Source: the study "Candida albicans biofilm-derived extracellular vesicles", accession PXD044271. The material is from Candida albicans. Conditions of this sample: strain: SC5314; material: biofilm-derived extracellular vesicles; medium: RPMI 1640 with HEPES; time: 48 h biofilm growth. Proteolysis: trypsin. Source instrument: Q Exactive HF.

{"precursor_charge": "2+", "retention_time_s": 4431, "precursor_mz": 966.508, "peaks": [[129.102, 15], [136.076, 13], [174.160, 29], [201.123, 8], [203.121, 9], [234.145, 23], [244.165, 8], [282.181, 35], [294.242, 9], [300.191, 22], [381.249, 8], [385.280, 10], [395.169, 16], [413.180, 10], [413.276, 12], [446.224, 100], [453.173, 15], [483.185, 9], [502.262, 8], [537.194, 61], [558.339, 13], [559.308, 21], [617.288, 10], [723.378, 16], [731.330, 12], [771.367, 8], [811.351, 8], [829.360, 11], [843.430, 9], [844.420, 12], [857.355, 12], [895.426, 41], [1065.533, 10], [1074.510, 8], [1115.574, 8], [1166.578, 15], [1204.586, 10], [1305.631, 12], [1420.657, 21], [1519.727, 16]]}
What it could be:
1. LSVIVDTGSSDLWIPDSK [0.90]
Chemical formula: C86H138N20O30 | Bond coverage: 9 of 17 | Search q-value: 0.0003 | Source protein: Secreted aspartic protease 6 (SAP6, Q5AC08)
Fragment ions:
129.102  y1-H2O
201.123  b2
234.145  y2
282.181  b3-H2O
300.191  b3
385.280  a4
413.276  b4
446.224  y4
559.308  y5
1204.586  y11
1305.631  y12
1420.657  y13
1519.727  y14